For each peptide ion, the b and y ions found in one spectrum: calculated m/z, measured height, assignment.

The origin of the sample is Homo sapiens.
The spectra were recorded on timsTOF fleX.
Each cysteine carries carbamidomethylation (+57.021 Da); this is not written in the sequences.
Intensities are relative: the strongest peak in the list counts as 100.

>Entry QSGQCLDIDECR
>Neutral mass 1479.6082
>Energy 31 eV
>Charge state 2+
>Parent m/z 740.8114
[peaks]
273.119;78 = b3
335.150;69 = y2
401.178;88 = b4
464.192;100 = y3
561.209;30 = b5
579.219;34 = y4
674.293;40 = b6
692.303;49 = y5
789.320;47 = b7
807.330;63 = y6
902.404;73 = b8
920.414;71 = y7
1017.431;39 = b9
1080.445;65 = y8
1146.473;12 = b10
1208.503;53 = y9
1265.525;33 = y10
1306.504;51 = b11
$$$$

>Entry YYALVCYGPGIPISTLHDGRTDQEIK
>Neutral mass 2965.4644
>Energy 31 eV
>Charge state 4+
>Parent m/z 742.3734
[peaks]
327.134;28 = b2
398.171;19 = b3
473.751;78 = y8(2+)
511.255;22 = b4
517.298;11 = y4
599.794;50 = y10(2+)
610.324;24 = b5
632.325;17 = y5
656.336;38 = y11(2+)
706.860;30 = y12(2+)
733.373;33 = y6
750.376;21 = y13(2+)
770.354;9 = b6
806.918;22 = y14(2+)
855.444;100 = y15(2+)
933.417;23 = b7
940.497;35 = y17(2+)
989.024;37 = y18(2+)
990.439;22 = b8
1017.534;48 = y19(2+)
1061.522;14 = y9
1099.066;19 = y20(2+)
1144.513;27 = b10
1179.081;39 = y21(2+)
1228.616;23 = y22(2+)
1257.597;5 = b11
1412.713;22 = y12
$$$$

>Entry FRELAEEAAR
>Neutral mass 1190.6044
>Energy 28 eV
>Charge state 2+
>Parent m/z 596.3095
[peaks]
446.236;31 = y4
617.341;100 = b5
646.315;13 = y6
746.383;10 = b6
875.426;46 = b7
888.442;42 = y8
1017.500;39 = b9
$$$$

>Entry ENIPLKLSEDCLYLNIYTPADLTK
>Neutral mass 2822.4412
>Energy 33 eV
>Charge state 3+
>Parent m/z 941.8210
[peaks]
357.177;43 = b3
567.314;26 = b5
624.845;58 = y11(2+)
644.361;46 = y6
650.316;65 = b11(2+)
706.377;36 = y12(2+)
706.858;84 = b12(2+)
745.409;65 = y7
788.390;34 = b13(2+)
808.493;8 = b7
844.932;19 = b14(2+)
901.953;15 = b15(2+)
908.472;100 = y8
958.495;55 = b16(2+)
1008.485;46 = y17(2+)
1021.556;30 = y9
1040.027;53 = b17(2+)
1090.551;49 = b18(2+)
1135.599;32 = y10
1139.594;17 = b10
1248.683;37 = y11
1299.625;19 = b11
1412.709;14 = b12
$$$$

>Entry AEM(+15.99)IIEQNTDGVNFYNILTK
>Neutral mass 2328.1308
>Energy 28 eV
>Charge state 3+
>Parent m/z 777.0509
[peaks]
348.122;83 = b3
461.206;50 = b4
506.777;100 = y8(2+)
574.291;74 = b5
588.372;22 = y5
703.333;29 = b6
749.880;42 = y13(2+)
751.435;58 = y6
813.910;62 = y14(2+)
831.392;48 = b7
878.431;66 = y15(2+)
898.503;67 = y7
934.973;95 = y16(2+)
991.515;40 = y17(2+)
1012.546;57 = y8
1046.482;36 = b9
1218.531;69 = b11
1283.663;52 = y11
$$$$

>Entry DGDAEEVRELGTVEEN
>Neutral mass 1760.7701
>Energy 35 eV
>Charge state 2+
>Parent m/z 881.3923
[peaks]
391.146;85 = y3
488.162;82 = b5
490.214;74 = y4
591.262;63 = y5
617.205;100 = b6
648.284;53 = y6
716.273;59 = b7
761.368;87 = y7
872.374;53 = b8
1046.511;53 = y9
1114.501;22 = b10
1145.580;45 = y10
1171.523;31 = b11
1272.570;25 = b12
1274.622;44 = y11
1371.639;55 = b13
$$$$

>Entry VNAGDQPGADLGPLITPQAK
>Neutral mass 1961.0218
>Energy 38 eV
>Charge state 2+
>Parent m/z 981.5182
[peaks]
342.177;57 = b4
443.261;84 = y4
544.309;100 = y5
585.263;59 = b6
682.315;78 = b7
867.530;50 = y8
924.551;50 = y9
1152.662;13 = y11
1280.721;51 = y13
1377.774;68 = y14
1418.727;37 = b15
$$$$